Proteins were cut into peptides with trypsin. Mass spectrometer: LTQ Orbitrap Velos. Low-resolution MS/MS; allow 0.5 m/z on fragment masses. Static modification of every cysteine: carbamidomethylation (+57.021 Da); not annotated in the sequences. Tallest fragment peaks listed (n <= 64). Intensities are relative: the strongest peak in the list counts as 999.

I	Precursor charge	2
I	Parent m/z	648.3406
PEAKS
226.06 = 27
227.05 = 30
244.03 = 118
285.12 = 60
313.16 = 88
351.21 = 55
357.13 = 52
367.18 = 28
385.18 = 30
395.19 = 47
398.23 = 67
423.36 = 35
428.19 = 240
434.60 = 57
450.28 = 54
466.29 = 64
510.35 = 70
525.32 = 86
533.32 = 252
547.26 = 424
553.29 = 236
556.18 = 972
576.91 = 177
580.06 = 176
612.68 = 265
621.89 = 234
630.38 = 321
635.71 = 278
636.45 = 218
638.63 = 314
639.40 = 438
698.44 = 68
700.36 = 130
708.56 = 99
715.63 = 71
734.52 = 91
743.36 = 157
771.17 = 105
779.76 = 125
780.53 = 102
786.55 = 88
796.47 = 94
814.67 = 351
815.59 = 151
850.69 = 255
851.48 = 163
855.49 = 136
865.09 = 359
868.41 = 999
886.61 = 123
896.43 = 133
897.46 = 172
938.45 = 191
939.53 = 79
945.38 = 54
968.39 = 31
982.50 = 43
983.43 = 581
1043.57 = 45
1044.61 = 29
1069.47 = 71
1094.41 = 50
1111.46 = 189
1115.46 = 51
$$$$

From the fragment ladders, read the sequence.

The precursor's neutral mass is 1294.667 Da, given m/z 648.3406 and charge 2+.

Take water plus a proton (19.018) as the start and read the y series from the C-terminus:
y 351.21: +332.19 = residues left unassigned
y 466.29: +115.08 = D
y 553.29: +87.00 = S
y 700.36: +147.07 = F
y 868.41: +168.05 = perhaps A + P (order unknown)
y 983.43: +115.02 = D
y 1111.46: +128.03 = K/Q
Subtracting the last y ion from MH+: 184.21 = perhaps A + L/I, or P + S (order unknown)

Start at 1.007 (a proton) and follow the b series from the N-terminus:
b 313.16: +312.15 = maybe R + R
b 428.19: +115.03 = D
b 525.32: +97.13 = P
b 743.36: +218.04 = perhaps A + F, or A + M(+15.99), or M + S (order unknown)
b 945.38: +202.02 = perhaps A + M, or D + S, or T + T (order unknown)
b 1115.46: +170.08 = perhaps A + V, or G + L/I (order unknown)
What is left from the last b ion to MH+ less water: 162.20 = residues left unassigned

Between the cleavages of b 525.32 and y 700.36, by the precursor mass: 71.00 = A

So far the sequence reads [184.21 Da](K/Q)DPAFSD[170.08 Da][162.20 Da], with masses in place of the unread parts.

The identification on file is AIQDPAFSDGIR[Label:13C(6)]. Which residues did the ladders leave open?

- AI: calculated 184.121, observed 184.21
- GI: calculated 170.106, observed 170.08
- R[Label:13C(6)]: calculated 162.121, observed 162.20
Peptide mass: 1294.661 Da (calculated).

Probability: 99%
Fragment matches: {"y3": 351.21, "y4": 466.29, "y5": 553.29, "y6": 700.36, "y8": 868.41, "y8^2+": 434.60, "y9": 983.43, "y10": 1111.46, "y10^2+": 556.18, "b3": 313.16, "b4": 428.19, "b5": 525.32, "b7": 743.36, "b9": 945.38, "b11": 1115.46, "y10-NH3": 1094.41, "y10-H2O^2+": 547.26, "a3": 285.12, "prec-H2O^2+": 639.40}